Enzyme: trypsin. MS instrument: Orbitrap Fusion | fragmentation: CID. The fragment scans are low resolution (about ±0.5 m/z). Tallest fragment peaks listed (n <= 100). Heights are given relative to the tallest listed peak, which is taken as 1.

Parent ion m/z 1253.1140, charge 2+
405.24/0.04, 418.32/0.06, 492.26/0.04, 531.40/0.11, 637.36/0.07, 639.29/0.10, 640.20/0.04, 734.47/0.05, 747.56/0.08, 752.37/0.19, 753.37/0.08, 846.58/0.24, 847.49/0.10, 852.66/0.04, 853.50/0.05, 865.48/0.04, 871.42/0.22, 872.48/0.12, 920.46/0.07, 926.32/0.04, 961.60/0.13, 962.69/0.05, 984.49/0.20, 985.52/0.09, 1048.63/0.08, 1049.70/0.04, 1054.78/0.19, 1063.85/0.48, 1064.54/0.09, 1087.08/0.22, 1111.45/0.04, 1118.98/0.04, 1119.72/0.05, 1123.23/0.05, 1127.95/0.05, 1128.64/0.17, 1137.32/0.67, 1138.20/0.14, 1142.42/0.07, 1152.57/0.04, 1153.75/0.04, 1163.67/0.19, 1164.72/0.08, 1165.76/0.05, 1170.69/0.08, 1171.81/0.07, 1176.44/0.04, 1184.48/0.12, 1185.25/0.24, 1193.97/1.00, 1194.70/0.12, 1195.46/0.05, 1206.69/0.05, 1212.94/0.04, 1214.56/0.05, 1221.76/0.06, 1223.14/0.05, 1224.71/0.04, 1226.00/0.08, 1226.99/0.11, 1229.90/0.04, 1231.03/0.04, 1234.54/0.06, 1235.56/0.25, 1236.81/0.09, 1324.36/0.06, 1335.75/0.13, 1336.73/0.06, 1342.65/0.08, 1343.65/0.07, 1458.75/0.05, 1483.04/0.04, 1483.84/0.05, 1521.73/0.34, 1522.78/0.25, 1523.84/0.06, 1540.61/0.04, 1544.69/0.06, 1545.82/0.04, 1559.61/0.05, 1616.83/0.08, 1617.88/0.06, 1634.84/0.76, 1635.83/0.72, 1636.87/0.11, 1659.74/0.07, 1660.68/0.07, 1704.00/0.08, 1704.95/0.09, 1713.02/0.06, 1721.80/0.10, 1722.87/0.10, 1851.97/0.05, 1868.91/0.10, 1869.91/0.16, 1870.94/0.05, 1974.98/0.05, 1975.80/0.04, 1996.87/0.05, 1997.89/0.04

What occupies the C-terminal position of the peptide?
Threonine [T].

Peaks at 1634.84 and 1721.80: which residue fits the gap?
The spacing comes out at 86.96. That corresponds to serine (S), residue mass 87.03.

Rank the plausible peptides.
1) [TMTpro]-LISEVDSDGDGEISFQEFLT	very strong

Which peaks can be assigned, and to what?
1634.84 is b13 | 1635.83 is b13 13C | 1521.73 is b12 | 1522.78 is b12 13C | 846.58 is b5 | 871.42 is y7 | 984.49 is y8 | 1163.67 is b8 | 1869.91 is y17-H2O | 961.60 is b6 | 1335.75 is b10 | 872.48 is y7 13C | 531.40 is b2 | 847.49 is b5 13C | 1721.80 is b14 | 1868.91 is b15 | 1722.87 is b14 13C | 985.52 is y8 13C | 1704.95 is b14-H2O 13C | 1616.83 is b13-H2O | 1342.65 is y12 | 1170.69 is y10 | 747.56 is b4 | 1048.63 is b7 | 1164.72 is b8 13C | 1704.00 is b14-H2O | 1343.65 is y12 13C | 1660.68 is y15 13C | 1659.74 is y15 | 1171.81 is y10 13C | 637.36 is y5 | 1336.73 is b10 13C | 1544.69 is y14 | 1617.88 is b13-H2O 13C | 418.32 is b1 | 1996.87 is b16 | 1974.98 is y18 | 962.69 is b6 13C | 1870.94 is y17-H2O 13C | 853.50 is y7-H2O | 1997.89 is b16 13C | 1545.82 is y14 13C | 492.26 is y4-NH3 | 1049.70 is b7 13C | 1152.57 is y10-H2O | 1975.80 is y18 13C

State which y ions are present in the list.
y5, y7, y8, y10, y12, y14, y15 and y18.

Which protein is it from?
Calmodulin-like protein 5 (CALML5, Q9NZT1), residues 52 to 71.

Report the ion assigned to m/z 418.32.
The annotation at m/z 418.32 is b1, which stands for the first residue (L), charge 1+.